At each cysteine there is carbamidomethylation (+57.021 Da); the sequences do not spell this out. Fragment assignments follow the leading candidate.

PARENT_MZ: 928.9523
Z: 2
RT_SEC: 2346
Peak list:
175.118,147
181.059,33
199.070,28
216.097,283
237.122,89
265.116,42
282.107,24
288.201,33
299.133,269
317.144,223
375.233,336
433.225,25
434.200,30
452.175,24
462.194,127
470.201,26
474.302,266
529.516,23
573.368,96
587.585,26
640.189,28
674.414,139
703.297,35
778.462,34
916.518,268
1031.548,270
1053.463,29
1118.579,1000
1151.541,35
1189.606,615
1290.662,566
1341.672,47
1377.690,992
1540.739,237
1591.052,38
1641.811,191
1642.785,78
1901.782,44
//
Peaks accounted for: 175.118 is y1 +R; 288.201 is y2 +I; 375.233 is y3 +S; 474.302 is y4 +V; 573.368 is y5 +V; 674.414 is y6 +T; 916.518 is y8 +NQ; 1031.548 is y9 +D; 1118.579 is y10 +S; 1189.606 is y11 +A; 1290.662 is y12 +T; 1377.690 is y13 +S; 1540.739 is y14 +Y; 1641.811 is y15 +T; 216.097 is b2 +SQ; 317.144 is b3 +T; 199.070 is b2-NH3; 299.133 is b3-H2O; 462.194 is b4-H2O; 237.122 is int. TY-CO; 265.116 is int. TY
Putative IDs:
  SQTYSTASDNQTVVSIR, probability 0.99
PTMs: none
Calculated monoisotopic mass: 1855.8912 Da
Precursor error: -0.6 ppm
Measured neutral mass: 1855.890 Da
Residues the ladder does not order: S1-Q2, N10-Q11

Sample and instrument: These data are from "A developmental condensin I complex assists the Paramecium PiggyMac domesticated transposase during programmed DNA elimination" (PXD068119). The sample was sourced from Paramecium tetraurelia. Proximity-labelled proteins separated in gel; plugs destained, reduced (DTT), alkylated (IAA), trypsin digested, ZipTip desalted; nano-LC C18 98-min gradient on Q Exactive Plus, positive mode, Top20 HCD DDA. Protease used: trypsin.